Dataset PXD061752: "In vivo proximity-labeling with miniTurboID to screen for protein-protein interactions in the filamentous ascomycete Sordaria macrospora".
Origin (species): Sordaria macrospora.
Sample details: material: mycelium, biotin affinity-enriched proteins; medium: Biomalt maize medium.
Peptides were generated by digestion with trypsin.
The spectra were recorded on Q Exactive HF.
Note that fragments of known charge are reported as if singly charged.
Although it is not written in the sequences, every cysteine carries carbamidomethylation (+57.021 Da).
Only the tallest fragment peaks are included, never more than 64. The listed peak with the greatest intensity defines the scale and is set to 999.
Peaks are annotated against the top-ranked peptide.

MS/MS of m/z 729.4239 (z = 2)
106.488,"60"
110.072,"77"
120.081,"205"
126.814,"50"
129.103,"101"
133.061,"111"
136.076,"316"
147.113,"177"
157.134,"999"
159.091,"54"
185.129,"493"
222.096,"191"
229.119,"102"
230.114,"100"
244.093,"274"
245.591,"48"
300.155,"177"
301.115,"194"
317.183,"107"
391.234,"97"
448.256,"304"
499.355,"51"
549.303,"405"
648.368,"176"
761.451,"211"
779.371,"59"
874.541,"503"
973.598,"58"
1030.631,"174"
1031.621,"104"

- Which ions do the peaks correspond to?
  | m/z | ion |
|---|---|
| 147.113 | y1+ +K |
| 391.234 | y3+ +PF |
| 448.256 | y4+ +G |
| 549.303 | y5+ +T |
| 648.368 | y6+ +V |
| 761.451 | y7+ +L |
| 874.541 | y8+ +L |
| 1030.631 | y10+ +GV |
| 185.129 | b2+ +AL |
| 300.155 | b3+ +D |
| 129.103 | y1-H2O+ |
| 157.134 | a2+ |
| 229.119 | int. LD |
| 244.093 | int. DQ |
| 301.115 | int. DQG |
| 120.081 | imm. F |

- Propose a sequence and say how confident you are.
  * ALDQGVLLVTGPFK, 99%

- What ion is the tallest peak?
  m/z 157.134: a2+, the first 2 residues (AL), charge 1+, minus CO.

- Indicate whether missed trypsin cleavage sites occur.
  No, none.

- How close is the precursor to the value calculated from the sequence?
  The computed m/z is 729.4218; the error is therefore +2.9 ppm.